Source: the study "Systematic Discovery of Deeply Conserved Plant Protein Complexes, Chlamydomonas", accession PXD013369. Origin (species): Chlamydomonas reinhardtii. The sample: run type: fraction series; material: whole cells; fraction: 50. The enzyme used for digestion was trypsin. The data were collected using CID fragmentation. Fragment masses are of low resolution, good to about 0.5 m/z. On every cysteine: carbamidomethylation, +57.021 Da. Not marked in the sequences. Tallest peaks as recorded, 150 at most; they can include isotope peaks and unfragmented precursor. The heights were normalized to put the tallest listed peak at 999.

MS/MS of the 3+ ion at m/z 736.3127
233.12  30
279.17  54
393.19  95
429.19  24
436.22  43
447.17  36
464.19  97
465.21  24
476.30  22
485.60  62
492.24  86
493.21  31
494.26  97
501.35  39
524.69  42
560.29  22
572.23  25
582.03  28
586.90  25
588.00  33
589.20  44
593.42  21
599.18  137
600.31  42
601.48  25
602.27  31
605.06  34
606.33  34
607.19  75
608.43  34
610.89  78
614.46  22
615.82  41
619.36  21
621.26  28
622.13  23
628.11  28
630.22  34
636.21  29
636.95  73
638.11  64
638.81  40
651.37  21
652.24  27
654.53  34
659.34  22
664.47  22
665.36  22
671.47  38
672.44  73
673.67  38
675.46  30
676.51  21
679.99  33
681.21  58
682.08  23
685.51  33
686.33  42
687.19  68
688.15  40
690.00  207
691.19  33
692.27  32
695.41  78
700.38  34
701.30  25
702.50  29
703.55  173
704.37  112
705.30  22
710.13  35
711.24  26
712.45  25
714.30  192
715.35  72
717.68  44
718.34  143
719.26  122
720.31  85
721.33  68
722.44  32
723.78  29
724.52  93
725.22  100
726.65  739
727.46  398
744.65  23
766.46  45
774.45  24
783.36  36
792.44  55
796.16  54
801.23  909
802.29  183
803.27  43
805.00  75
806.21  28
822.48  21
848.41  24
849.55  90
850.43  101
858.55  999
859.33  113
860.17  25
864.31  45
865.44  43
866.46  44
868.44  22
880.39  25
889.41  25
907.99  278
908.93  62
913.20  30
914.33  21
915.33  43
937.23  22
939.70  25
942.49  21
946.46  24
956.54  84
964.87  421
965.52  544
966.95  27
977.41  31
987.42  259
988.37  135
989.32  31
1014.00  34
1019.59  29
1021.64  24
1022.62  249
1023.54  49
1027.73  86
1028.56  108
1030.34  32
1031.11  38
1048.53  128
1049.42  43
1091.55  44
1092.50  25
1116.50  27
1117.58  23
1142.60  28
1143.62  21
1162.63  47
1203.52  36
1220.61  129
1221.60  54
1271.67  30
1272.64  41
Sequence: YDNVDLKENEWSDYCEK - 99%
PTMs: only the fixed ones | Formula: C95H135N23O36S | Calculated monoisotopic mass: 2205.9161 Da | Precursor mass error: +0.1 ppm | Intensity explained: 39% | Bond coverage: 11 of 16 | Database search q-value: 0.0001 | Taxon: Chlamydomonas reinhardtii | Residues whose order the peaks leave open: D5-K7, W11-S12, C15-K17
Peak identities: 436.22 (y3); 599.18 (y4); 714.30 (y5); 987.42 (y7); 494.26 (y7^2); 1116.50 (y8); 858.55 (y13^2); 907.99 (y14^2); 964.87 (y15^2); 1022.62 (y16^2); 279.17 (b2); 393.19 (b3); 492.24 (b4); 848.41 (b7); 977.41 (b8); 1091.55 (b9); 1220.61 (b10); 849.55 (y13-18^2); 464.19 (a4); 801.23 (y6 or y12^2); 493.21 (b4+i); 600.31 (y4+i); 715.35 (y5+i); 988.37 (y7+i); 1092.50 (b9+i); 1117.58 (y8+i); 1221.60 (b10+i)